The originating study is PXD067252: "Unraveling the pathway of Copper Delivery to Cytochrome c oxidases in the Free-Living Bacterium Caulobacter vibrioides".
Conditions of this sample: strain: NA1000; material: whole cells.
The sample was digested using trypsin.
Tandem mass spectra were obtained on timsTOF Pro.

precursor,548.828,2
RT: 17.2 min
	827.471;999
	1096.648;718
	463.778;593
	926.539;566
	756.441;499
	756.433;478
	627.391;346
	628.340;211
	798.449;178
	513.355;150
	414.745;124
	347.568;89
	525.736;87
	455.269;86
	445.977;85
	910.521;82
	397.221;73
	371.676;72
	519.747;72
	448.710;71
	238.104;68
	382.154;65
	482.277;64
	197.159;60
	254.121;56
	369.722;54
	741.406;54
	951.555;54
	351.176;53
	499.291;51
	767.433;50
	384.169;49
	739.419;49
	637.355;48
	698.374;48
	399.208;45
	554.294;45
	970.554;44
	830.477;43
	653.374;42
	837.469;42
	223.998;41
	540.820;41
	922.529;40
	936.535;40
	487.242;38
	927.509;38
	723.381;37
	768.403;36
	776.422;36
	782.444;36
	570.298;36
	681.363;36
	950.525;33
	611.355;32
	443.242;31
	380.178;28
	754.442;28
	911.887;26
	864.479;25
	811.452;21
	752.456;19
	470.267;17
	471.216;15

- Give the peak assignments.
  y6-18^2+	369.722
y8-17^2+	455.269
y8^2+	463.778
b5	470.267
y4	513.355
y5	627.391
b7-17	723.381
y6-17	739.419
y6	756.433
y7	827.471
b8	837.469
y8	926.539
b9	950.525
parent	1096.648

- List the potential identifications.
  AVVAENRPLK
Probability: 99%

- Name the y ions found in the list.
  y4, y5, y6, y7 and y8.

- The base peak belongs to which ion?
  Ion y7 is the peak at m/z 827.471: the last 7 residues (AENRPLK), charge 1+.

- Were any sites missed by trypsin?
  Zero.

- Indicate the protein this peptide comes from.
  Multifunctional fatty acid oxidation complex subunit alpha FadJ (fadJ, A0A0H3CEI3), residues 196 to 205.